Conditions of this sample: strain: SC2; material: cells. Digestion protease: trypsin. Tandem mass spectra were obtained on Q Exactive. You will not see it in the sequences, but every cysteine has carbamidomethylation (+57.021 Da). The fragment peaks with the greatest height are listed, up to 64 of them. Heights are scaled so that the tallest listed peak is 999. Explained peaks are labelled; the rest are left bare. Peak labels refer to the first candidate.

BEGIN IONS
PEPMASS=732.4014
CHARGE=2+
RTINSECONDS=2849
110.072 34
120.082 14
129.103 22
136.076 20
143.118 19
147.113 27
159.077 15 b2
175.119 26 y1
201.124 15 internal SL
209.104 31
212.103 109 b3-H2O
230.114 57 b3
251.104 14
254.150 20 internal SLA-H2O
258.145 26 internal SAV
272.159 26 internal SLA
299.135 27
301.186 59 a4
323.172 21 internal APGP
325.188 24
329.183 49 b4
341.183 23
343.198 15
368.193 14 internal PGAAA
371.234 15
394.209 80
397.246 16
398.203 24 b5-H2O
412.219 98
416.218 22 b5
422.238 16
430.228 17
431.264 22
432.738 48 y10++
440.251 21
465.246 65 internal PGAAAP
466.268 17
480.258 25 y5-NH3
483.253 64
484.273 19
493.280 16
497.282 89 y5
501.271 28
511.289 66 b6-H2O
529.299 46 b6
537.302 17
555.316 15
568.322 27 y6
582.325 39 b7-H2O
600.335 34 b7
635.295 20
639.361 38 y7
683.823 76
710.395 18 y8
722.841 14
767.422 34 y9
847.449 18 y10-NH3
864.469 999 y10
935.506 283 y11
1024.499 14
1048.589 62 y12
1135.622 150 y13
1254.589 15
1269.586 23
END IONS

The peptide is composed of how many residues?
Peptide length = 17 residues.

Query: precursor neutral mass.
Applying (m/z − 1.00728) × 2 yields 1462.788 Da.

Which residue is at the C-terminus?
Arginine [R].

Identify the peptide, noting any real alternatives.
1. ASAVSLAPGAAAPGPAR (very strong)

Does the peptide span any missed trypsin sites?
No site was missed.

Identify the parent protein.
Insulinase family protein (F7D13_11100, A0ABX6EIF4, Methylocystis rosea), residues 7 to 23; number of other genes with the same peptide: 1.

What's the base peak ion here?
For m/z 864.469, the assignment is y10: the last 10 residues (PGAAAPGPAR), charge 1+.

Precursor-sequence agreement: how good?
Taking 732.4019 as the calculated m/z, the error equals -0.7 ppm.